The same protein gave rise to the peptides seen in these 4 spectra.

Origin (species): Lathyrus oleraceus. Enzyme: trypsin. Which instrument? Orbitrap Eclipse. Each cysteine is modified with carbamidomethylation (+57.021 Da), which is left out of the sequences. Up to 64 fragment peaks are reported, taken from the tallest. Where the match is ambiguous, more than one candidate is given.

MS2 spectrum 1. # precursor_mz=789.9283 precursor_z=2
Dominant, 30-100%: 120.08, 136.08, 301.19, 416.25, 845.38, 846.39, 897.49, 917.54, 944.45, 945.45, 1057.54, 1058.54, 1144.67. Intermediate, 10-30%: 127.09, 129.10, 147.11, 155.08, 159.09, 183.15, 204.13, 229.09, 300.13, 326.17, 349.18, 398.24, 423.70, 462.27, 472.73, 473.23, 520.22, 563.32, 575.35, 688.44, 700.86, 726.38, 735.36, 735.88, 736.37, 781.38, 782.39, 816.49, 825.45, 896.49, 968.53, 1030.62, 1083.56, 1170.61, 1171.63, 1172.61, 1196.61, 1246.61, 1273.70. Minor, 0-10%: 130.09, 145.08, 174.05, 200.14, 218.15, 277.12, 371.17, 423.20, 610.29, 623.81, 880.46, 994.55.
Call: SAFENLTQLLISSR (secure)
Fragment matches: 349.18: y3; 462.27: y4; 575.35: y5; 688.44: y6; 816.49: y7; 917.54: y8; 1030.62: y9; 1144.67: y10; 1273.70: y11; 120.08: immonium F
Probably co-isolated: RSEM(+15.99)PLDVLINNAAVYFPTAK/3 at m/z 789.08, with 147.11: y1; 218.15: y2; 416.25: y4; 520.22: b4; 563.32: y5; 726.38: y6; 825.45: y7; 845.38: b7; 896.49: y8; 944.45: b8; 1057.54: b9; 1170.61: b10

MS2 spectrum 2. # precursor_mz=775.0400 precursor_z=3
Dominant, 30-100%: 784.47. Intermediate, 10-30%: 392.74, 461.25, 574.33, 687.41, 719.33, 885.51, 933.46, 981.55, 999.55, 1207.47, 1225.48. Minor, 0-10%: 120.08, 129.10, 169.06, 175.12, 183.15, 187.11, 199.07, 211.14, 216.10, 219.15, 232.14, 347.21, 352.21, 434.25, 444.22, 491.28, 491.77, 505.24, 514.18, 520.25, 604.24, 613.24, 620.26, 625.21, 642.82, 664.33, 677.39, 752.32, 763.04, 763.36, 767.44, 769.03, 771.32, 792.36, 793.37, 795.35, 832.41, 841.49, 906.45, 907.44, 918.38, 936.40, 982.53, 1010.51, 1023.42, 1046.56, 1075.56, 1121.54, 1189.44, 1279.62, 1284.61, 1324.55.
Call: EGEDTEKFSSDVNTPLINTAR (secure)
Fragment matches: 175.12: y1; 347.21: y3; 461.25: y4; 574.33: y5; 687.41: y6; 784.47: y7; 392.74: y7++; 885.51: y8; 999.55: y9; 936.40: b8; 1023.42: b9; 1225.48: b11; 613.24: b11++; 1324.55: b12; 444.22: y4-NH3; 767.44: y7-NH3; 434.25: y8-H2O++; 981.55: y9-H2O; 982.53: y9-NH3; 491.28: y9-H2O++; 491.77: y9-NH3++; 169.06: b2-H2O; 514.18: b5-H2O; 771.32: b7-H2O; 918.38: b8-H2O; 1207.47: b11-H2O; 604.24: b11-H2O++; 769.03: parent-H2O+++; 183.15: internal-PL-CO; 211.14: internal-PL; 216.10: internal-NT; 120.08: immonium F

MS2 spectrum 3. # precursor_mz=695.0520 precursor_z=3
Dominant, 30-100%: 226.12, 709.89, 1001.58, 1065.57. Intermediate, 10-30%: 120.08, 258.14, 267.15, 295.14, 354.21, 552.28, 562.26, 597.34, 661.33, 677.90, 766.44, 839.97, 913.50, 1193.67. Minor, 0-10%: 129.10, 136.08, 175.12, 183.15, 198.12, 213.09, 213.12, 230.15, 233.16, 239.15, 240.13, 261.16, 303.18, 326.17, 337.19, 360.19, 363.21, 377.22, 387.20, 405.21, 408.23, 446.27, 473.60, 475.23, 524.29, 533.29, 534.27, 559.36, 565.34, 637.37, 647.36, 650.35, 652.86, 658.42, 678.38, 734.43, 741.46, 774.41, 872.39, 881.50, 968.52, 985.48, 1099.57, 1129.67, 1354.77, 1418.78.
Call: SGIFFLPQKPYM(+15.99)VLGTLR (secure)
Fragment matches: 175.12: y1; 446.27: y4; 559.36: y5; 658.42: y6; 968.52: y8; 1065.57: y9; 533.29: y9++; 1193.67: y10; 597.34: y10++; 1418.78: y12; 709.89: y12++; 766.44: y13++; 839.97: y14++; 913.50: y15++; 258.14: b3; 405.21: b4; 552.28: b5; 741.46: y7-CH4SO; 1001.58: y9-CH4SO; 524.29: y9-H2O++; 1129.67: y10-CH4SO; 565.34: y10-CH4SO++; 652.86: y11-NH3++; 677.90: y12-CH4SO++; 734.43: y13-CH4SO++; 881.50: y15-CH4SO++; 240.13: b3-H2O; 387.20: b4-H2O; 534.27: b5-H2O; 647.36: b6-H2O; 230.15: a3; 377.22: a4; 198.12: internal-PQ-CO; 226.12: internal-PQ; 233.16: internal-IF-CO; 261.16: internal-IF; 267.15: internal-FF-CO; 295.14: internal-FF; 354.21: internal-PQK; 360.19: internal-M(+15.99)VL; 408.23: internal-IFF; 120.08: immonium F; 136.08: immonium Y

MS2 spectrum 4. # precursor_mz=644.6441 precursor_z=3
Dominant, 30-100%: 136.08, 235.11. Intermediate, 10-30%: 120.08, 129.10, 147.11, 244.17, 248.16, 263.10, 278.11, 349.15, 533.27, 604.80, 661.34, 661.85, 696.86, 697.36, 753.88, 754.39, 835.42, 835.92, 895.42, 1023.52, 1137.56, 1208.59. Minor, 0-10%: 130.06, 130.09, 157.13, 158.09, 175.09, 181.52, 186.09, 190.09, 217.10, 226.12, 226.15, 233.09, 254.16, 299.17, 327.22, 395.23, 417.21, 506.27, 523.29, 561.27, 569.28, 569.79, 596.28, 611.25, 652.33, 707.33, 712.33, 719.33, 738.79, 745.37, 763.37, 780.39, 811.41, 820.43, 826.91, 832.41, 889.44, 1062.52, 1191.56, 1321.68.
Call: DFYNALANKDQEQFTK (secure)
Fragment matches: 147.11: y1; 248.16: y2; 395.23: y3; 523.29: y4; 652.33: y5; 780.39: y6; 895.42: y7; 1023.52: y8; 1137.56: y9; 569.28: y9++; 1208.59: y10; 604.80: y10++; 1321.68: y11; 661.34: y11++; 696.86: y12++; 753.88: y13++; 835.42: y14++; 263.10: b2; 611.25: b5; 129.10: y1-H2O; 130.09: y1-NH3; 506.27: y4-NH3; 763.37: y6-NH3; 1191.56: y10-NH3; 596.28: y10-NH3++; 745.37: y13-NH3++; 826.91: y14-NH3++; 235.11: a2; 158.09: internal-NA-CO; 186.09: internal-NA; 278.11: internal-YN; 299.17: internal-NAL; 349.15: internal-YNA; 120.08: immonium F; 136.08: immonium Y; 569.79: y9++ 13C; 661.85: y11++ 13C; 697.36: y12++ 13C; 754.39: y13++ 13C; 835.92: y14++ 13C

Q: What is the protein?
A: Canalicular multispecific organic anion transporter 1 (KIW84_013641, A0A9D5GY39, Pisum sativum).

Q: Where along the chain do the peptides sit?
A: DFYNALANKDQEQFTK (154-169), SAFENLTQLLISSR (341-354), EGEDTEKFSSDVNTPLINTAR (536-556), SGIFFLPQKPYMVLGTLR (570-587).

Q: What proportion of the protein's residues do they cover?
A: Together they cover 69 out of 753 residues (9%).